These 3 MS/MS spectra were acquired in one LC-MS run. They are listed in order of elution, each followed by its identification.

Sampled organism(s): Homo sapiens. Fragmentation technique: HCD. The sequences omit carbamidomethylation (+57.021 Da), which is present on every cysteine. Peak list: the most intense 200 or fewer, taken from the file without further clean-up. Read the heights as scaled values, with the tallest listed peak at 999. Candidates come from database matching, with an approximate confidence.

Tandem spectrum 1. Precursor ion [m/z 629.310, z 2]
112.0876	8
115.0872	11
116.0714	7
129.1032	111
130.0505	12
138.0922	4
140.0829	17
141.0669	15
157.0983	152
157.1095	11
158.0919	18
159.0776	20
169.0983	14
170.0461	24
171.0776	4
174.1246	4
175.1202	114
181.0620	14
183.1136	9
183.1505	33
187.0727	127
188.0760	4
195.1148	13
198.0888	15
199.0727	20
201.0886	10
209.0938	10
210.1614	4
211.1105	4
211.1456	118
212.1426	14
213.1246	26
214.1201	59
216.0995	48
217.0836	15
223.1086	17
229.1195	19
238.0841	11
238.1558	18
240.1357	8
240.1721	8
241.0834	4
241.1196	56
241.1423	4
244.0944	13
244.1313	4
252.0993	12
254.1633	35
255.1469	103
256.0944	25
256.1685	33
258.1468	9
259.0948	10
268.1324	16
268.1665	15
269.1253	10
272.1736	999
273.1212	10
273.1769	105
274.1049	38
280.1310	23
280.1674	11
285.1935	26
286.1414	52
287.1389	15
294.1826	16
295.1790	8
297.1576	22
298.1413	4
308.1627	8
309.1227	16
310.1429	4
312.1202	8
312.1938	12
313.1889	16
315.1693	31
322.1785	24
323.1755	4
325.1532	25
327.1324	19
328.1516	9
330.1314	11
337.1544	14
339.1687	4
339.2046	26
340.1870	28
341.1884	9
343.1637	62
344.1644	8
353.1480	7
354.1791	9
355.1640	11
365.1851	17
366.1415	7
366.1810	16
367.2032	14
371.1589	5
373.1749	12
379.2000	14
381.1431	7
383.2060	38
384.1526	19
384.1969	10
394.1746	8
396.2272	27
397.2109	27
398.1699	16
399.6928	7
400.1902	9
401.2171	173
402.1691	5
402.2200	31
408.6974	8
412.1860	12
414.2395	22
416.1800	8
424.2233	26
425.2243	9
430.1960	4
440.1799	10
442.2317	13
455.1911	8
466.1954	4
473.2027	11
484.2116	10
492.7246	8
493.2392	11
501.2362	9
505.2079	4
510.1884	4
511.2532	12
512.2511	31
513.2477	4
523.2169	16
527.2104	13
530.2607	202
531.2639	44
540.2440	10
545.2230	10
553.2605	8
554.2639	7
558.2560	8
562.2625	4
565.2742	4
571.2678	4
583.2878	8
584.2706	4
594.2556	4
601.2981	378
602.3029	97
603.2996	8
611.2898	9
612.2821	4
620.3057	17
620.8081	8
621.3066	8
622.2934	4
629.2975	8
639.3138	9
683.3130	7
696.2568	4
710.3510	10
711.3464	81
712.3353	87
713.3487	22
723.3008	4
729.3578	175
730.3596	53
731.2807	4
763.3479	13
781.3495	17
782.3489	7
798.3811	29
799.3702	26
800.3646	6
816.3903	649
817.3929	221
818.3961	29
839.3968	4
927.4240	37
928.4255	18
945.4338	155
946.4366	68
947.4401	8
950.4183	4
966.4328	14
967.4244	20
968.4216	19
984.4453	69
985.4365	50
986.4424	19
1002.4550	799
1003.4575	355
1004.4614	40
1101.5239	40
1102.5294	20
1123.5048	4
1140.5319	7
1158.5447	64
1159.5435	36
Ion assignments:
272.1736 y2
1002.4550 y9
816.3903 y7
601.2981 y5
1003.4575 y9 isotope
817.3929 y7 isotope
530.2607 y4
729.3578 y6
401.2171 y3
945.4338 y8
157.0983 b2
187.0727 GE internal
175.1202 y1
129.1032 a2
273.1769 y2 isotope
255.1469 y2-NH3
602.3029 y5 isotope
712.3353 y6-NH3
711.3464 y6-H2O
984.4453 y9-H2O
946.4366 y8 isotope
1158.5447 y11
343.1637 GVGE internal
214.1201 GVG internal
730.3596 y6 isotope
286.1414 VGE internal
985.4365 y9-NH3
216.0995 SQ internal
531.2639 y4 isotope
1101.5239 y10
1004.4614 y9 2nd isotope
274.1049 GES internal
383.2060 y3-H2O
927.4240 y8-H2O
1159.5435 y11 isotope
254.1633 y2-H2O
256.1685 b3
512.2511 y4-H2O
402.2200 y3 isotope
798.3811 y7-H2O
818.3961 y7 2nd isotope
799.3702 y7-NH3
285.1935 a4
424.2233 b5-H2O
256.0944 GES-H2O internal
414.2395 a5
159.0776 GE-CO internal
1102.5294 y10 isotope
199.0727 ES-H2O internal
986.4424 y9-NH3 isotope
238.1558 b3-H2O
158.0919 y1-NH3
928.4255 y8-H2O isotope
620.3057 precursor-H2O++
365.1851 y6++
313.1889 b4
268.1324 VGE-H2O internal
198.0888 SQ-H2O internal
217.0836 ES internal
287.1389 SQA internal
442.2317 b5
511.2532 b6-H2O
373.1749 VGES internal
330.1314 AEE internal
157.1095 y1-H2O
269.1253 SQA-H2O internal
710.3510 b8-H2O
201.0886 AE internal
259.0948 EE internal
425.2243 b5-H2O isotope
639.3138 b7-H2O
621.3066 precursor-H2O++ 2nd isotope
583.2878 y5-H2O
312.1202 AEE-H2O internal
492.7246 y9-H2O++
344.1644 GVGE internal isotope
112.0876 immonium R-NH3
416.1800 ESQA internal
295.1790 b4-H2O
947.4401 y8 2nd isotope
620.8081 precursor-H2O++ isotope
408.6974 y7++
399.6928 y7-H2O++
1140.5319 y11-H2O
839.3968 b9-H2O
241.0834 EE-H2O internal
188.0760 GE internal isotope
571.2678 y11-NH3++
584.2706 y5-NH3
Best candidate: VGVGESQAEEPR (99%)
Mods: none | Bonds covered: 11 of 11 | Measured neutral mass: 1256.605 Da | Order not shown by the fragments: none

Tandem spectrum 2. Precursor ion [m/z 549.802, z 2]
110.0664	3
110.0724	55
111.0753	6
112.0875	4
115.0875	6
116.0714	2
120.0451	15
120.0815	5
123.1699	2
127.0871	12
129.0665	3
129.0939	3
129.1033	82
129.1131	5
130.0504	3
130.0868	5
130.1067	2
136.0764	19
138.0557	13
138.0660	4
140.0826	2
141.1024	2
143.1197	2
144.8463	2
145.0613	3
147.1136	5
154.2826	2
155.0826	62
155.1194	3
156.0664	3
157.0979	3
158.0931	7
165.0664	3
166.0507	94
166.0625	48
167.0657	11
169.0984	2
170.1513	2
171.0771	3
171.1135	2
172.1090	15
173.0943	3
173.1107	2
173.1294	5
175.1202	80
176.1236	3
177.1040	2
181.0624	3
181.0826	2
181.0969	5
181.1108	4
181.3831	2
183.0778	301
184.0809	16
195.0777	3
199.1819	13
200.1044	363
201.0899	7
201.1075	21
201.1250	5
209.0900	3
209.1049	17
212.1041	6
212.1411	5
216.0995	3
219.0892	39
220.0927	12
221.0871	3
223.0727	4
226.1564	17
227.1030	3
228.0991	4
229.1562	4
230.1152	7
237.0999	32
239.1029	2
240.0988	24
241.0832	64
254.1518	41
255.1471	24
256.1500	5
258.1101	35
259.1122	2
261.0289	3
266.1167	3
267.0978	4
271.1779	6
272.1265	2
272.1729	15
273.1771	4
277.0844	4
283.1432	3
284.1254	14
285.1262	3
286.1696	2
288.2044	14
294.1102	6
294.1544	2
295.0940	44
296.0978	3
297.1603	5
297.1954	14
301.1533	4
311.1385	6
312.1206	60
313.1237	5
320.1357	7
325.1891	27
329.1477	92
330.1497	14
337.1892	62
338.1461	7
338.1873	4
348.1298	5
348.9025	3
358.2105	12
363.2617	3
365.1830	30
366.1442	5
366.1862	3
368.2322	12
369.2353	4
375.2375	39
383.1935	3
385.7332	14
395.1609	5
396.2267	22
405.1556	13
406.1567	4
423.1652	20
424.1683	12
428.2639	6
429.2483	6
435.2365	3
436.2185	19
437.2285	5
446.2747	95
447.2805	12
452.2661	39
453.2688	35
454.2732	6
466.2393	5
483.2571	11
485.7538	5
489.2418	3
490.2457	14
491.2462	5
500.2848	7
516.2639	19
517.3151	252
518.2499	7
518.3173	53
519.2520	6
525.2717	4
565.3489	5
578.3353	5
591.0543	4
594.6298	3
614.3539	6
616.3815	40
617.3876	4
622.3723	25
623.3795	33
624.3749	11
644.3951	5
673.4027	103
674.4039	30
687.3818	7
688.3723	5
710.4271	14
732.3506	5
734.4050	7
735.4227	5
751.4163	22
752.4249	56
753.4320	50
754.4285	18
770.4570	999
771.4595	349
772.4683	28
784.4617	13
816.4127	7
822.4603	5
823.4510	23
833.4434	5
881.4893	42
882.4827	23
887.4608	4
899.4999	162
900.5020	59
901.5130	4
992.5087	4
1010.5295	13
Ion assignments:
770.4570 y8
200.1044 b2
771.4595 y8 isotope
183.0778 b2-NH3
517.3151 y5
899.4999 y9
673.4027 y7
446.2747 y4
329.1477 b3
129.1033 GV-CO internal
175.1202 y1
155.0826 PG internal
312.1206 b3-NH3
900.5020 y9 isotope
518.3173 y5 isotope
881.4893 y9-H2O
254.1518 PGV internal
616.3815 y6
375.2375 y3
258.1101 QE internal
674.4039 y7 isotope
772.4683 y8 2nd isotope
325.1891 PGVA internal
240.0988 QE-H2O internal
396.2267 PGVAA internal
201.1075 b2 isotope
184.0809 b2-NH3 isotope
172.1090 a2
288.2044 y2
385.7332 y8++
330.1497 b3 isotope
284.1254 EPG internal
1010.5295 y10-NH3
447.2805 y4 isotope
127.0871 PG-CO internal
358.2105 y3-NH3
483.2571 PGVAAS internal
230.1152 AAS internal
500.2848 y5-NH3
158.0931 y1-NH3
429.2483 y4-NH3
311.1385 b3-H2O
271.1779 y2-NH3
428.2639 y4-H2O
212.1041 AAS-H2O internal
173.1294 SL-CO internal
201.1250 SL internal
129.1131 immonium R
313.1237 b3-NH3 isotope
617.3876 y6 isotope
112.0875 immonium R-NH3
901.5130 y9 2nd isotope
301.1533 a3
227.1030 EP internal
266.1167 EPG-H2O internal
383.1935 EPGV internal
285.1262 EPG internal isotope
176.1236 y1 isotope
157.0979 GV internal
259.1122 QE internal isotope
171.1135 VA internal
173.1107 a2 isotope
143.1197 VA-CO internal
Best candidate: AQEPGVAASLR (99%)
Mods: none | Bonds covered: 9 of 10 | Measured neutral mass: 1097.589 Da | Order not shown by the fragments: A1-Q2

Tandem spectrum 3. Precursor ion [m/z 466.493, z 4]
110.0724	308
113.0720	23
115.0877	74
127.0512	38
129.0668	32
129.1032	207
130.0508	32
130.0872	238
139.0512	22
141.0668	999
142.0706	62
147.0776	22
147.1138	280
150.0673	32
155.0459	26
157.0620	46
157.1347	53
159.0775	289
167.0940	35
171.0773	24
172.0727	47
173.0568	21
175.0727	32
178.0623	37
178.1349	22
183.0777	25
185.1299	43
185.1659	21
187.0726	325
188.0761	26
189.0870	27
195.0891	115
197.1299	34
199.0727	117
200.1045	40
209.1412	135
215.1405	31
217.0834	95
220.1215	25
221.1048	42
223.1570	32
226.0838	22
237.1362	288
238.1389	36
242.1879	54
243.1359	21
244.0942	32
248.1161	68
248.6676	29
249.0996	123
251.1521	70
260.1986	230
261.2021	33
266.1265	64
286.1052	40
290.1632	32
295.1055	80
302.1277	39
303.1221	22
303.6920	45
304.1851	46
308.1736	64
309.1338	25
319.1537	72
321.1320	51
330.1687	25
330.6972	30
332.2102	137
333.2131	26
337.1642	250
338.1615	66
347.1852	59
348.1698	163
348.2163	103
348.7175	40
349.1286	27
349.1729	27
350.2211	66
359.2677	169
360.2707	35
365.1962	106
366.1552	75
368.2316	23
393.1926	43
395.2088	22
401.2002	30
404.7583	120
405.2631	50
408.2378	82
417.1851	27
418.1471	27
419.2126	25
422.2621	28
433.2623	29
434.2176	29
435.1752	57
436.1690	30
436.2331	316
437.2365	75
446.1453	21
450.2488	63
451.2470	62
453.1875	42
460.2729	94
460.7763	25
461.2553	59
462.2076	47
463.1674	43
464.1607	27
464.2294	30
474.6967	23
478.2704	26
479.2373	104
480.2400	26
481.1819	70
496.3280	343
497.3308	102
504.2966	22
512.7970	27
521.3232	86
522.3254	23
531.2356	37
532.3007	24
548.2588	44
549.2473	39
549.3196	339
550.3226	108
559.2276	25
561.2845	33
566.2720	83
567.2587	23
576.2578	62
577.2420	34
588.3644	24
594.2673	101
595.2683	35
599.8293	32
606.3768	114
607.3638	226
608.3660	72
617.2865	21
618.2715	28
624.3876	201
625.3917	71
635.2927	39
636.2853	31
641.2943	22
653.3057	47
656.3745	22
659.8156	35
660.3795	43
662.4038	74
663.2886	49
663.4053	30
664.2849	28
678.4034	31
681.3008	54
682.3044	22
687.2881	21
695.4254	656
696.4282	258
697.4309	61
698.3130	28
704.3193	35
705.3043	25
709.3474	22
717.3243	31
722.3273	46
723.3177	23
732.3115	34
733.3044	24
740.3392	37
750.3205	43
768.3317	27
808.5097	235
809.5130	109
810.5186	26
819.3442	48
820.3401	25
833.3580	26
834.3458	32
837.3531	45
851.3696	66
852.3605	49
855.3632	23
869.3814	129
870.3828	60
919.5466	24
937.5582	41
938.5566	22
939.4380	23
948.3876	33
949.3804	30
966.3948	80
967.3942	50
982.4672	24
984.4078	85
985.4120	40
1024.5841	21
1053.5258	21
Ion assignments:
695.4254 y6
496.3280 y4
187.0726 b2
436.2331 AQHV internal
110.0724 immonium H
159.0775 a2
147.1138 y1
696.4282 y6 isotope
337.1642 AQH internal
130.0872 y1-NH3
808.5097 y7
260.1986 y2
607.3638 y5-NH3
129.1032 y1-H2O
624.3876 y5
359.2677 y3
404.7583 y7++
809.5130 y7 isotope
365.1962 QHV internal
348.2163 y6++
497.3308 y4 isotope
460.2729 y8-H2O++
437.2365 AQHV internal isotope
366.1552 GNGH internal
608.3660 y5-NH3 isotope
625.3917 y5 isotope
350.2211 HVL internal
308.1736 GHL internal
450.2488 LAQH internal
576.2578 b12-NH3++
697.4309 y6 2nd isotope
242.1879 y2-H2O
405.2631 y7++ isotope
304.1851 y5-NH3++
937.5582 y8
348.7175 y6++ isotope
360.2707 y3 isotope
261.2021 y2 isotope
244.0942 b3
599.8293 y11++
678.4034 y6-NH3
248.6676 y4++
512.7970 y9++
810.5186 y7 2nd isotope
188.0761 b2 isotope
330.1687 SEL internal
460.7763 y8-H2O++ isotope
309.1338 NGH internal
919.5466 y8-H2O
395.2088 GHLS internal
226.0838 b3-H2O
656.3745 y12++
938.5566 y8 isotope
1024.5841 y9
Best candidate: ADGNGHLSSSELAQHVLK (99%)
Mods: none | Bonds covered: 13 of 17 | Measured neutral mass: 1861.943 Da | Order not shown by the fragments: A1-D2, N4-H6